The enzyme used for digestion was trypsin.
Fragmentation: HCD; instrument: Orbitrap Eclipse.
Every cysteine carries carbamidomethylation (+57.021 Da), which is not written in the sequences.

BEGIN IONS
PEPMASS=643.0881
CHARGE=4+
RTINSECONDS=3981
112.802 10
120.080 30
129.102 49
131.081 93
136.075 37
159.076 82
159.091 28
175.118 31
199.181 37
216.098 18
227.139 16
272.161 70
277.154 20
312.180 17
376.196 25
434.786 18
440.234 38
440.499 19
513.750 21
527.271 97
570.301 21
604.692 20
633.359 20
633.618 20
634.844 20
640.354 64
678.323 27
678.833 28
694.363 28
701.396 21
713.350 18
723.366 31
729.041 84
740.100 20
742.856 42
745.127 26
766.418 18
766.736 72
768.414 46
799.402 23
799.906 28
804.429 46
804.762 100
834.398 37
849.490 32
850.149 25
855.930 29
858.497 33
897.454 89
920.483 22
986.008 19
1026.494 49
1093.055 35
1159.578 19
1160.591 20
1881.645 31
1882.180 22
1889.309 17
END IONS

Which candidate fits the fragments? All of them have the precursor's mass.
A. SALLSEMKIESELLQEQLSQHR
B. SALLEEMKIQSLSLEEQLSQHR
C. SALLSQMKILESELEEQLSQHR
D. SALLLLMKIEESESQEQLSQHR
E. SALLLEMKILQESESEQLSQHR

C, i.e. SALLSQMKILESELEEQLSQHR. b and y ion matches: 13 for A, 16 for B, 20 for C, 13 for D and 13 for E.

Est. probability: 0.99
Identified fragments:
  131.081 a_2
  159.076 b_2
  175.118 y_1
  216.098 int. SQ
  272.161 b_3
  312.180 y_2
  376.196 y_6-NH3²⁺
  440.234 y_3
  513.750 y_8²⁺
  527.271 y_4
  570.301 y_9²⁺
  640.354 y_5
  678.323 y_11²⁺
  729.041 y_18³⁺
  742.856 y_12²⁺
  766.736 y_19³⁺
  768.414 y_6
  799.402 y_13²⁺
  799.906 y_13²⁺ iso1
  804.429 y_20³⁺
  804.762 y_20³⁺ iso1
  855.930 y_14²⁺
  897.454 y_7
  1026.494 y_8
  1093.055 y_18²⁺